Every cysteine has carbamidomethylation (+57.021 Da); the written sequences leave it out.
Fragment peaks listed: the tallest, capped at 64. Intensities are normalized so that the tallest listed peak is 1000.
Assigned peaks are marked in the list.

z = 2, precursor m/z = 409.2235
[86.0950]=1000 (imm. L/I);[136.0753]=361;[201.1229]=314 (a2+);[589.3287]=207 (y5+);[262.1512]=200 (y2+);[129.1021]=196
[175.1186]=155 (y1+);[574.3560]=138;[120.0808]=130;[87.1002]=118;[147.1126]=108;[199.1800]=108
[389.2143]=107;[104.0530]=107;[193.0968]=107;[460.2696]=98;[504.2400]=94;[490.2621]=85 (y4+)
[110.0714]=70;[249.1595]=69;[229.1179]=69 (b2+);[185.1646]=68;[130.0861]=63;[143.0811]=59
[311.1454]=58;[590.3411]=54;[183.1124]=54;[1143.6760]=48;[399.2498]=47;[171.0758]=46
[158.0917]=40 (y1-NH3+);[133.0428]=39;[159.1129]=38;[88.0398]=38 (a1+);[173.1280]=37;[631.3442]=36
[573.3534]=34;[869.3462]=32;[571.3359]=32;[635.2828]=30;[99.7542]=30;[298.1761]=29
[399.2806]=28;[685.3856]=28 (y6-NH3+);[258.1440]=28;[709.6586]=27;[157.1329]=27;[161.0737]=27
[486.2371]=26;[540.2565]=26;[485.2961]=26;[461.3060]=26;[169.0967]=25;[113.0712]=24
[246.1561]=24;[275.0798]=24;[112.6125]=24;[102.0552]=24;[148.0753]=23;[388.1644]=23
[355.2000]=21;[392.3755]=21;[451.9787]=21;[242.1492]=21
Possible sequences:
1. DIVLDSR (0.75)

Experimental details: Origin (species): Schistosoma mansoni. Recorded for this sample: material: esophageal fragment of adult worm; time: adult, 45 days after mouse infection. Enzyme: trypsin. The peptides were measured on Q Exactive HF.